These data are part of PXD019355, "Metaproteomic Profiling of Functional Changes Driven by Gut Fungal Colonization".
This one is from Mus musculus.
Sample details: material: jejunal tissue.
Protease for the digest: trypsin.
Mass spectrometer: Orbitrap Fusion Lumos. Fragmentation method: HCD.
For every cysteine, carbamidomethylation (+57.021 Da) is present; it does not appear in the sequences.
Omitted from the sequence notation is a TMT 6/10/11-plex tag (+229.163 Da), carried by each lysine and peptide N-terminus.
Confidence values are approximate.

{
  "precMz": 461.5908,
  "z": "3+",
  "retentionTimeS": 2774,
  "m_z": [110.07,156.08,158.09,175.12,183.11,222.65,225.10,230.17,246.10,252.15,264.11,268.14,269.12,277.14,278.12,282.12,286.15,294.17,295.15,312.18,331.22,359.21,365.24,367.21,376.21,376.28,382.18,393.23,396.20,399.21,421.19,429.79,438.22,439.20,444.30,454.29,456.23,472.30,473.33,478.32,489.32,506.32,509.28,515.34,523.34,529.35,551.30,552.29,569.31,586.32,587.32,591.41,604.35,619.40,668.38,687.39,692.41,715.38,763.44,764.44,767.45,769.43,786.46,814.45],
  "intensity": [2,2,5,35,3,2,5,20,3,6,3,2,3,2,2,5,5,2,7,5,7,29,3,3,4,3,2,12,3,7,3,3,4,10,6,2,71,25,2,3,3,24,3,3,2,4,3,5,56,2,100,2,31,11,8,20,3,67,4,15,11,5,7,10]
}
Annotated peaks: 175.12 -> y1 +R, 312.18 -> y2 +H, 399.21 -> y3 +S, 456.23 -> y4 +G, 569.31 -> y5 +I, 668.38 -> y6 +V, 359.21 -> b1 +E, 472.30 -> b2 +I, 587.32 -> b3 +D, 715.38 -> b4 +Q, 814.45 -> b5 +V, 158.09 -> y1-NH3, 294.17 -> y2-H2O, 295.15 -> y2-NH3, 382.18 -> y3-NH3, 438.22 -> y4-H2O, 439.20 -> y4-NH3, 551.30 -> y5-H2O, 552.29 -> y5-NH3, 454.29 -> b2-H2O, 331.22 -> a1, 444.30 -> a2, 687.39 -> a4, 786.46 -> a5, 225.10 -> internal SH, 264.11 -> internal GSH-H2O, 282.12 -> internal GSH, 110.07 -> imm. H, 230.17 -> whole tag
Plausible peptides: {"EIDQVIGSHR": "99%"}
Formula: C56[13C]4H100N17[15N]O19
Theoretical neutral mass: 1381.7517 Da
Share of listed intensity explained: 74%
Cleavages seen: 9 of 9
Order not shown by the fragments: none